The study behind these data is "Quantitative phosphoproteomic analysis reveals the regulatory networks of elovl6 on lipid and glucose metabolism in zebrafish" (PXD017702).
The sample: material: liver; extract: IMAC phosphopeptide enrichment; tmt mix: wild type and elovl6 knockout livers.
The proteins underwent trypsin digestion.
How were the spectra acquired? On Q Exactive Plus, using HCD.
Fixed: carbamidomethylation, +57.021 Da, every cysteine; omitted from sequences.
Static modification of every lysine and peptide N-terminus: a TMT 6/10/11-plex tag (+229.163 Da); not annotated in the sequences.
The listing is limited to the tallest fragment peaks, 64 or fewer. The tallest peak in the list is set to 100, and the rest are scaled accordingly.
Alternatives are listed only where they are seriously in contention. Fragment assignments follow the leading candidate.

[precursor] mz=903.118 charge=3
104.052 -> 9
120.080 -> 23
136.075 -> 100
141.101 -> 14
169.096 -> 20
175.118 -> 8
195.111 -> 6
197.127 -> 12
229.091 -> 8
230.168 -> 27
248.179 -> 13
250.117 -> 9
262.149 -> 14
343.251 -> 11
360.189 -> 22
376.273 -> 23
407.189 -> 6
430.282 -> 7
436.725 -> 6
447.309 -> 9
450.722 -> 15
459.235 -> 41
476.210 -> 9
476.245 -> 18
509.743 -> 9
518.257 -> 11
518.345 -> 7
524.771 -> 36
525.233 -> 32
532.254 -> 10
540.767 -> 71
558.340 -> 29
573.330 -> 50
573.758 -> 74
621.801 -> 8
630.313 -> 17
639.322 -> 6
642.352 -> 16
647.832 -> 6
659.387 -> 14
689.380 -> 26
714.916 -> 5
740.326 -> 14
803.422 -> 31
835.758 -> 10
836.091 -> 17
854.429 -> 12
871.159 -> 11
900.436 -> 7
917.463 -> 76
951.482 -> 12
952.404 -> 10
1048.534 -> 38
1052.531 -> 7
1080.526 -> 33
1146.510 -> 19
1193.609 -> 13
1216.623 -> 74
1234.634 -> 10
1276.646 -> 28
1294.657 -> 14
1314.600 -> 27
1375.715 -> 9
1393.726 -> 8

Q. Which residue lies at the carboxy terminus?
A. Arginine, symbol R.

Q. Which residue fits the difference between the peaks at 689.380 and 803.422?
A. The gap is 114.042, which matches asparagine (N), residue mass 114.043.

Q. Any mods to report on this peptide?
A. Yes. Modification list: phosphorylation on S17.

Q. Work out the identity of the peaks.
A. 175.118 y(1)+ +R; 262.149 y(2)+ +S; 573.330 y(5)+ +PTI; 740.326 y(6)+ +S[+79.9663]; 952.404 y(8)+ +PD; 525.233 y(9)++ +P; 1146.510 y(10)+ +P; 573.758 y(10)++; 1314.600 y(12)+ +PA; 343.251 b(1)+ +I; 430.282 b(2)+ +S; 558.340 b(3)+ +Q; 689.380 b(4)+ +M; 803.422 b(5)+ +N; 917.463 b(6)+ +N; 1080.526 b(7)+ +Y; 1193.609 b(8)+ +L; 1294.657 b(9)+ +T; 1393.726 b(10)+ +V; 642.352 y(6)-H3PO4+; 854.429 y(8)-H3PO4+; 951.482 y(9)-H3PO4+; 476.245 y(9)-H3PO4++; 1048.534 y(10)-H3PO4+; 524.771 y(10)-H3PO4++; 1216.623 y(12)-H3PO4+; 900.436 b(6)-NH3+; 1276.646 b(9)-H2O+; 1375.715 b(10)-H2O+; 1052.531 a(7)+; 141.101 internal PA-CO; 169.096 internal PA; 195.111 internal PP; 197.127 internal VP; 229.091 internal NN; 407.189 internal PPPD; 104.052 Imm-M; 136.075 Imm-Y; 230.168 whole tag

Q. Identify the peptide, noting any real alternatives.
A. ISQMNNYLTVPAPPPDS[+79.9663]PTISR [99%]

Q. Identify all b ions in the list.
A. b1, b2, b3, b4, b5, b6, b7, b8, b9 and b10.